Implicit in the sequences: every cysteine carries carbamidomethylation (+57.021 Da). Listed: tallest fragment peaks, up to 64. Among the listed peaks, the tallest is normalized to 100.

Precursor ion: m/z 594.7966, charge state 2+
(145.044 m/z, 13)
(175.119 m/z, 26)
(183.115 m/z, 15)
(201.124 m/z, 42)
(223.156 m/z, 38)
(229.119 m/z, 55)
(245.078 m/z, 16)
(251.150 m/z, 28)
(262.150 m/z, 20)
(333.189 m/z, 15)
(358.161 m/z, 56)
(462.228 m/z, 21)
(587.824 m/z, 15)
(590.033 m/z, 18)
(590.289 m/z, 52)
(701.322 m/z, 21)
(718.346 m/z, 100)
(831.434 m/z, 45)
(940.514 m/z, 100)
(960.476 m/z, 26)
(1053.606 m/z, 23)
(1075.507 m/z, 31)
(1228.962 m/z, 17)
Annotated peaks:
- 175.119: y1
- 262.150: y2
- 333.189: y3
- 462.228: y4
- 590.289: y5
- 718.346: y6
- 831.434: y7
- 960.476: y8
- 1075.507: y9
- 229.119: b2
- 358.161: b3
- 701.322: y6-NH3
- 201.124: a2
- 245.078: internal-DE
Candidate sequences: {"LDELQQEASR": 0.99}
Formula: C48H81N15O20
Theoretical neutral mass: 1187.5782 Da
Precursor error: +0.4 ppm
Intensity explained: 66%
Bond coverage: 9 of 9
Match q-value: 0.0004
From protein: Nuclease SbcCD subunit C (sbcC, Q8XEJ6)
Position in protein: 252-261
Species: Escherichia coli
Neutral mass: 1187.579 Da
Residues whose order the peaks leave open: none

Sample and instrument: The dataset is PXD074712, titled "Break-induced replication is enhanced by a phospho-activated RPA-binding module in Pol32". The study's record names Escherichia coli and Saccharomyces cerevisiae. Recorded for this sample: material: recombinant Trx-Pol32 RBM (aa 248-264) fusion protein expressed in E. coli; treatment: in vitro kinase reaction with TAP-tagged Cka2. enzyme=trypsin. MS/MS on Orbitrap Exploris 480, fragmentation by HCD.